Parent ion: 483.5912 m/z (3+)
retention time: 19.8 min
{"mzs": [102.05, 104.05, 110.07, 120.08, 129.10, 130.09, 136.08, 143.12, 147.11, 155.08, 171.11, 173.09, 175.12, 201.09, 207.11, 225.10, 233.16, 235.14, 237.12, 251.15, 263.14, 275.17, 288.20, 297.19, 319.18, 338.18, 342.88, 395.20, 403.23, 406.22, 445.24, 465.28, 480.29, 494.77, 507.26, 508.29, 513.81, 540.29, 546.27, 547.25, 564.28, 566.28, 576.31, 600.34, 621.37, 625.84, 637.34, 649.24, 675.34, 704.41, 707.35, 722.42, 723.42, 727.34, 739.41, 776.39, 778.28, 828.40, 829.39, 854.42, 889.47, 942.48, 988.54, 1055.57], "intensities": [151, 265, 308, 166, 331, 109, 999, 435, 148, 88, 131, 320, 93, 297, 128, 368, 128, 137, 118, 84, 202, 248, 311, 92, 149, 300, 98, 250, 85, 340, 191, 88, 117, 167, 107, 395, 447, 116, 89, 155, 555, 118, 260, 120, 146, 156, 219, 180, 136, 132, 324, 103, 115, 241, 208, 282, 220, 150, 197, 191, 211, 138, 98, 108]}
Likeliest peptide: AVSHIITYGTMGAK, probability 0.99
Modified residues: none
Molecular formula: C64H105N17O19S
Monoisotopic mass: 1447.7493 Da
Share of listed intensity explained: 46%
Bonds covered: 10 of 13
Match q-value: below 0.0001
Protein: DNA polymerase III subunit alpha (Amuc_0374, B2UNA1)
Observed mass: 1447.752 Da
Fragment annotation: 104.05: M immonium | 110.07: H immonium | 129.10: y1-H2O+ | 130.09: y1-NH3+ | 136.08: Y immonium | 143.12: a2+ | 147.11: y1+ | 171.11: b2+ | 275.17: y3+ | 338.18: int. SHI | 395.20: b4+ | 406.22: y4+ | 465.28: int. HIIT | 480.29: a5+ | 507.26: y5+ | 508.29: b5+ | 546.27: y6-H2O+ | 547.25: y6-NH3+ | 564.28: y6+ | 621.37: b6+ | 704.41: b7-H2O+ | 722.42: b7+ | 727.34: y7+ | 828.40: y8+
Probably co-isolated: AEVYVLTKEEGGR [z=3] - 175.12: y1+ | 201.09: b2+ | 675.34: y6+ | 776.39: y7+ | 889.47: y8+ | 988.54: y9+

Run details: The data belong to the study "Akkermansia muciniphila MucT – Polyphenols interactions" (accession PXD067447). In terms of species, the sample is from Akkermansia muciniphila ATCC BAA-835. Recorded for this sample: strain: MucT (ATCC BAA-835); material: cells; medium: basal medium; treatment: vehicle control; time: 21 h. Digestion protease: trypsin. For these measurements the instrument was Orbitrap Exploris 480 and fragmentation was done by HCD.